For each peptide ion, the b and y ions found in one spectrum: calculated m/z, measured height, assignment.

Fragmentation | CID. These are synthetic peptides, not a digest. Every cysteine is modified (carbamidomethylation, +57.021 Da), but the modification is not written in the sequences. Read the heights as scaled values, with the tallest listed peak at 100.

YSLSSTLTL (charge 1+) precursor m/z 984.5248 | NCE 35
346.234 <3%> [y3], 364.187 <1%> [b3],
447.281 <7%> [y4], 451.219 <4%> [b4],
534.313 <12%> [y5], 538.251 <2%> [b5],
621.345 <28%> [y6], 639.298 <9%> [b6],
734.429 <100%> [y7], 752.383 <50%> [b7],
821.461 <1%> [y8], 853.430 <73%> [b8]

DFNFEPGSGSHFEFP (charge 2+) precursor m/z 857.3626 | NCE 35
263.103 <4%> [b2], 263.139 <4%> [y2],
377.146 <4%> [b3], 392.182 <1%> [y3],
454.201 <1%> [y8 2+], 524.214 <6%> [b4],
531.238 <1%> [y10 2+], 539.250 <1%> [y4],
588.241 <1%> [b11 2+], 595.759 <1%> [y11 2+],
653.257 <22%> [b5], 661.775 <1%> [b12 2+],
669.293 <2%> [y12 2+], 676.309 <2%> [y5],
726.297 <11%> [b13 2+], 726.315 <11%> [y13 2+],
750.309 <1%> [b6], 763.341 <1%> [y6],
799.831 <100%> [b14 2+], 799.849 <100%> [y14 2+],
807.331 <1%> [b7], 820.362 <5%> [y7],
894.363 <2%> [b8], 907.394 <1%> [y8],
951.384 <1%> [b9], 964.416 <2%> [y9],
1038.416 <1%> [b10], 1061.469 <60%> [y10],
1175.475 <1%> [b11], 1190.511 <9%> [y11],
1322.544 <1%> [b12], 1337.580 <3%> [y12],
1451.586 <15%> [b13], 1451.623 <15%> [y13],
1598.655 <9%> [b14], 1598.691 <9%> [y14]

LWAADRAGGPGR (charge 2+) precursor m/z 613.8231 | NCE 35
175.119 <2%> [y1], 232.140 <1%> [y2],
300.171 <17%> [b2], 329.193 <5%> [y3],
335.691 <100%> [y7 2+], 357.190 <1%> [b6 2+],
371.208 <7%> [b3], 386.215 <7%> [y4],
393.204 <2%> [y8 2+], 421.219 <1%> [b8 2+],
428.723 <4%> [y9 2+], 442.245 <2%> [b4],
443.236 <16%> [y5], 464.241 <9%> [y10 2+],
498.257 <1%> [b10 2+], 514.273 <29%> [y6],
526.767 <2%> [b11 2+], 557.272 <15%> [b5],
557.281 <15%> [y11 2+], 670.374 <9%> [y7],
713.373 <12%> [b6], 784.410 <4%> [b7],
785.401 <3%> [y8], 841.432 <7%> [b8],
856.438 <1%> [y9], 898.453 <8%> [b9],
927.476 <3%> [y10], 995.506 <1%> [b10],
1052.527 <12%> [b11], 1113.555 <1%> [y11]

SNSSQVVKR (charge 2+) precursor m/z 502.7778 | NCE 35
175.119 <35%> [y1], 202.082 <22%> [b2],
251.179 <2%> [y4 2+], 289.114 <9%> [b3],
303.214 <27%> [y2], 315.208 <5%> [y5 2+],
358.724 <12%> [y6 2+], 376.146 <8%> [b4],
402.240 <100%> [y7 2+], 402.282 <100%> [y3],
459.262 <25%> [y8 2+], 603.273 <7%> [b6],
629.409 <24%> [y5], 702.342 <6%> [b7],
716.441 <37%> [y6], 803.473 <40%> [y7],
830.437 <5%> [b8], 917.516 <1%> [y8]

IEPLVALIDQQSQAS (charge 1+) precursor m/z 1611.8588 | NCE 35
453.271 <1%> [b4], 520.236 <1%> [y5],
552.339 <1%> [b5], 623.376 <5%> [b6],
648.295 <1%> [y6], 736.460 <13%> [b7],
763.322 <1%> [y7], 849.544 <22%> [b8],
876.406 <3%> [y8], 964.571 <8%> [b9],
989.490 <4%> [y9], 1060.527 <5%> [y10],
1092.630 <13%> [b10], 1159.595 <2%> [y11],
1220.688 <30%> [b11], 1272.679 <1%> [y12],
1307.721 <12%> [b12], 1369.732 <25%> [y13],
1435.779 <31%> [b13], 1498.775 <1%> [y14],
1506.816 <100%> [b14]

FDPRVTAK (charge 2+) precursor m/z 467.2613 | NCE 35
147.113 <1%> [y1], 218.150 <1%> [y2],
258.632 <1%> [b4 2+], 263.103 <1%> [b2],
287.687 <1%> [y5 2+], 308.166 <1%> [b5 2+],
319.198 <1%> [y3], 336.214 <100%> [y6 2+],
358.690 <1%> [b6 2+], 360.155 <1%> [b3],
393.727 <1%> [y7 2+], 394.208 <1%> [b7 2+],
418.266 <1%> [y4], 516.257 <1%> [b4],
574.367 <1%> [y5], 615.325 <1%> [b5],
671.420 <3%> [y6], 716.373 <1%> [b6],
786.447 <1%> [y7], 787.410 <1%> [b7]

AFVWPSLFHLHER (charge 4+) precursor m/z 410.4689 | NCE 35
175.119 <1%> [y1], 219.113 <44%> [b2],
221.114 <1%> [y3 2+], 231.126 <1%> [y5 3+],
277.656 <1%> [y4 2+], 280.149 <1%> [y6 3+],
304.162 <2%> [y2], 317.843 <10%> [y7 3+],
318.181 <10%> [b3], 346.185 <3%> [y5 2+],
346.854 <1%> [y8 3+], 379.205 <13%> [y9 3+],
419.720 <9%> [y6 2+], 441.220 <36%> [y3],
441.232 <36%> [y10 3+], 474.254 <100%> [y11 3+],
476.262 <21%> [y7 2+], 504.261 <3%> [b4],
519.778 <13%> [y8 2+], 523.277 <6%> [y12 3+],
543.282 <1%> [b9 2+], 554.305 <1%> [y4],
568.304 <86%> [y9 2+], 601.313 <1%> [b5],
661.344 <4%> [y10 2+], 688.345 <1%> [b6],
691.363 <1%> [y5], 784.412 <1%> [y12 2+],
801.429 <1%> [b7]

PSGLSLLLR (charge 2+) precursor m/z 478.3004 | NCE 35
175.119 <8%> [y1], 185.092 <20%> [b2],
242.114 <15%> [b3], 288.203 <16%> [y2],
301.205 <1%> [y5 2+], 355.198 <35%> [b4],
357.747 <1%> [y6 2+], 386.258 <1%> [y7 2+],
401.287 <21%> [y3], 442.230 <15%> [b5],
514.371 <27%> [y4], 555.314 <5%> [b6],
601.403 <100%> [y5], 668.398 <6%> [b7],
714.487 <14%> [y6], 771.509 <99%> [y7],
781.482 <6%> [b8], 858.541 <62%> [y8]

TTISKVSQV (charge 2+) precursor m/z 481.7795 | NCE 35
203.103 <32%> [b2], 246.145 <4%> [y2],
266.160 <1%> [b5 2+], 315.695 <2%> [b6 2+],
316.187 <5%> [b3], 324.190 <1%> [y6 2+],
333.177 <7%> [y3], 359.211 <1%> [b7 2+],
380.732 <18%> [y7 2+], 403.219 <6%> [b4],
423.240 <18%> [b8 2+], 431.256 <2%> [y8 2+],
432.245 <13%> [y4], 531.314 <12%> [b5],
560.340 <12%> [y5], 630.382 <16%> [b6],
647.372 <60%> [y6], 717.414 <9%> [b7],
760.456 <100%> [y7], 845.473 <12%> [b8],
861.504 <1%> [y8]

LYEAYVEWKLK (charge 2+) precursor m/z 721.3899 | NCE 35
260.197 <5%> [y2], 277.155 <17%> [b2],
352.211 <1%> [y5 2+], 388.292 <8%> [y3],
406.197 <9%> [b3], 477.234 <13%> [b4],
483.276 <3%> [y7 2+], 518.795 <5%> [y8 2+],
574.371 <50%> [y4], 583.316 <34%> [y9 2+],
640.298 <11%> [b5], 648.337 <8%> [b10 2+],
664.848 <36%> [y10 2+], 703.414 <100%> [y5],
739.366 <8%> [b6], 802.482 <46%> [y6],
868.409 <10%> [b7], 965.545 <52%> [y7],
1036.583 <43%> [y8], 1054.488 <7%> [b8],
1165.625 <43%> [y9], 1182.583 <4%> [b9],
1295.667 <13%> [b10], 1328.688 <1%> [y10]

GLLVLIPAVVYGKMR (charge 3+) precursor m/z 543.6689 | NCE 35
171.113 <3%> [b2], 175.119 <1%> [y1],
246.142 <1%> [y4 2+], 284.197 <21%> [b3],
306.159 <1%> [y2], 327.673 <1%> [y5 2+],
377.207 <1%> [y6 2+], 383.265 <20%> [b4],
462.260 <1%> [y8 2+], 491.276 <2%> [y4],
496.349 <18%> [b5], 510.787 <13%> [y9 2+],
567.329 <37%> [y10 2+], 609.433 <4%> [b6],
623.871 <100%> [y11 2+], 654.339 <1%> [y5],
662.424 <1%> [b13 2+], 673.405 <60%> [y12 2+],
706.486 <1%> [b7], 729.947 <90%> [y13 2+],
753.408 <1%> [y6], 777.523 <1%> [b8],
786.489 <1%> [y14 2+], 852.476 <1%> [y7],
876.592 <1%> [b9], 923.513 <1%> [y8],
975.660 <1%> [b10], 1020.566 <1%> [y9],
1133.650 <1%> [y10]

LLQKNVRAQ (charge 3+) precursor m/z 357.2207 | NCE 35
147.076 <2%> [y1], 218.114 <2%> [y2],
227.175 <18%> [b2], 237.145 <1%> [y4 2+],
242.168 <1%> [b4 2+], 294.167 <1%> [y5 2+],
299.190 <1%> [b5 2+], 348.724 <2%> [b6 2+],
374.215 <6%> [y3], 422.243 <100%> [y7 2+],
426.774 <5%> [b7 2+], 462.293 <6%> [b8 2+],
473.283 <2%> [y4], 478.785 <32%> [y8 2+],
483.329 <1%> [b4], 587.326 <2%> [y5],
597.372 <1%> [b5], 696.440 <1%> [b6],
715.421 <1%> [y6], 843.480 <1%> [y7]

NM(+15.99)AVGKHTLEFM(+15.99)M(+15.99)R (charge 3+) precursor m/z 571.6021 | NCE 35
175.119 <2%> [y1], 235.099 <1%> [y3 2+],
262.086 <20%> [b2], 308.633 <2%> [y4 2+],
309.157 <1%> [b6 2+], 322.154 <1%> [y2],
333.123 <12%> [b3], 373.154 <3%> [y5 2+],
377.687 <3%> [b7 2+], 428.211 <11%> [b8 2+],
429.696 <3%> [y6 2+], 432.191 <10%> [b4],
469.190 <7%> [y3], 480.220 <9%> [y7 2+],
484.753 <18%> [b9 2+], 489.213 <3%> [b5],
548.749 <13%> [y8 2+], 549.274 <27%> [b10 2+],
612.797 <2%> [y9 2+], 616.258 <19%> [y4],
617.308 <5%> [b6], 622.808 <2%> [b11 2+],
641.308 <35%> [y10 2+], 690.842 <31%> [y11 2+],
696.326 <4%> [b12 2+], 726.360 <100%> [y12 2+],
745.301 <27%> [y5], 754.366 <4%> [b7],
769.844 <5%> [b13 2+], 799.878 <3%> [y13 2+],
855.414 <1%> [b8], 858.385 <11%> [y6],
959.432 <5%> [y7], 968.498 <2%> [b9],
1096.491 <3%> [y8], 1097.541 <1%> [b10]